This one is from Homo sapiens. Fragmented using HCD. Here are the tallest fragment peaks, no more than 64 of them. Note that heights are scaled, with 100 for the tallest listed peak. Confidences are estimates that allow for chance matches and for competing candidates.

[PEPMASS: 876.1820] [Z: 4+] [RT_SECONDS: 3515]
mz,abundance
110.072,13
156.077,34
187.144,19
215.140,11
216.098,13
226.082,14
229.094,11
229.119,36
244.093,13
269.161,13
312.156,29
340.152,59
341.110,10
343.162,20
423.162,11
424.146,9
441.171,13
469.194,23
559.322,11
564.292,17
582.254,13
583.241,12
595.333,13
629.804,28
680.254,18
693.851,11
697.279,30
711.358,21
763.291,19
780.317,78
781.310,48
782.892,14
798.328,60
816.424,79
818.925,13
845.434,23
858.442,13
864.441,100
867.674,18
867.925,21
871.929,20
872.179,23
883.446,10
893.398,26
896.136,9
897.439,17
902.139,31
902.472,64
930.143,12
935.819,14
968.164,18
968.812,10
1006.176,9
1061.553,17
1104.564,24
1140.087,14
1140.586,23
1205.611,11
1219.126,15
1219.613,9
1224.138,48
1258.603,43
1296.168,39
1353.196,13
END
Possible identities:
- (pyro)-QEVENNTLGSPAASELLEHLKPTYWFSAHLH - secure
Chemical formula: C159H233N41O49
Precursor mass error: -0.3 ppm
Intensity explained: 78%
Protein: Lariat debranching enzyme (DBR1, Q9UK59)
Residues: 198-228
Residues the ladder does not order: Q1-V3, P11-A12, S14-L17, H19-L20, P22-Y24, S27-H29
Assigned peaks: 864.44 -> y23+++, 816.42 -> y21+++, 780.32 -> b7-H2O+, 902.47 -> y24+++ iso1, 798.33 -> b7+, 340.15 -> b3+, 1224.14 -> y21++, 1258.60 -> y10+, 1296.17 -> y23++, 229.12 -> internal-EV, 156.08 -> y1+, 902.14 -> y24+++, 697.28 -> b6+, 312.16 -> a3+, 629.80 -> y10++, 893.40 -> b8-H2O+, 1104.56 -> y18++, 845.43 -> y22+++, 469.19 -> b4+, 872.18 -> p-NH3++++ iso1, 1140.59 -> y19++ iso1, 711.36 -> y6+, 343.16 -> internal-VEN, 871.93 -> p-NH3++++, 187.14 -> internal-TL-CO, 680.25 -> b6-NH3+, 897.44 -> y7+, 564.29 -> y5+, 1140.09 -> y19++, 226.08 -> internal-EN-H2O, 935.82 -> y25+++, 110.07 -> H immonium, 244.09 -> internal-EN, 269.16 -> y2+, 818.93 -> y13++, 216.10 -> internal-NT, 583.24 -> b5+, 215.14 -> internal-TL, 229.09 -> internal-NN, 693.85 -> y11++, 883.45 -> y14++